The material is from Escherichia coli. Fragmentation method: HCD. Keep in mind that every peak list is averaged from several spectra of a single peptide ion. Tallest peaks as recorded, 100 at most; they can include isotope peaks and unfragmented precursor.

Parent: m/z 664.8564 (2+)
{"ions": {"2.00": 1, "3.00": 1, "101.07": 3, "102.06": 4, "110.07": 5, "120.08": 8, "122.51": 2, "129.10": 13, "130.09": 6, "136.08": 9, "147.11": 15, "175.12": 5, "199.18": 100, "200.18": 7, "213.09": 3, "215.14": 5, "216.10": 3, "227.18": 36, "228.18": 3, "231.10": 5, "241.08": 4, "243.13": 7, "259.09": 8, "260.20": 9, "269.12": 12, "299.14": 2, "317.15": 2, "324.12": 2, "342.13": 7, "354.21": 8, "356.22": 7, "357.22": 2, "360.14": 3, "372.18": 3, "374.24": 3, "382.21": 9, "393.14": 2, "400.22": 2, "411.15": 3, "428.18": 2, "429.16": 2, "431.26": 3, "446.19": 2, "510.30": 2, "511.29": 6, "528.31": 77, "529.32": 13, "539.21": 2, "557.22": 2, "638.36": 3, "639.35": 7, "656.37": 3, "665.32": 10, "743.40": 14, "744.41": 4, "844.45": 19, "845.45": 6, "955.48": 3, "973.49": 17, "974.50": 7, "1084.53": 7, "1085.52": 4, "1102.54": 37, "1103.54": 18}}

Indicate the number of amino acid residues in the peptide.
It has 12 residues.

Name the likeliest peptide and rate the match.
LIEETSQPGNIK (prob. 0.99)

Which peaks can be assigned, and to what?
101.07 Q immonium, 102.06 E immonium, 129.10 y1-18, 130.09 y1-17, 147.11 y1, 199.18 a2, 200.18 a2 isotope, 213.09 ET-18 internal, 215.14 IE-28 internal, 216.10 SQ internal, 227.18 b2, 228.18 b2 isotope, 231.10 ET internal, 241.08 EE-18 internal, 243.13 IE internal, 259.09 EE internal, 260.20 y2, 269.12 PGN internal, 299.14 TSQ-18 internal, 317.15 TSQ internal, 342.13 EET-18 internal, 356.22 b3, 357.22 y3-17, 360.14 EET internal, 372.18 IEE internal, 374.24 y3, 382.21 PGNI internal, 431.26 y4, 446.19 ETSQ internal, 511.29 y5-17, 528.31 y5, 529.32 y5 isotope, 639.35 y6-17, 656.37 y6, 743.40 y7, 744.41 y7 isotope, 844.45 y8, 845.45 y8 isotope, 973.49 y9, 974.50 y9 isotope, 1084.53 y10-18, 1085.52 y10-18 isotope, 1102.54 y10, 1103.54 y10 isotope

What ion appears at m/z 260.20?
The ion observed at m/z 260.20 is y2. It represents the last 2 residues (IK), charge 1+.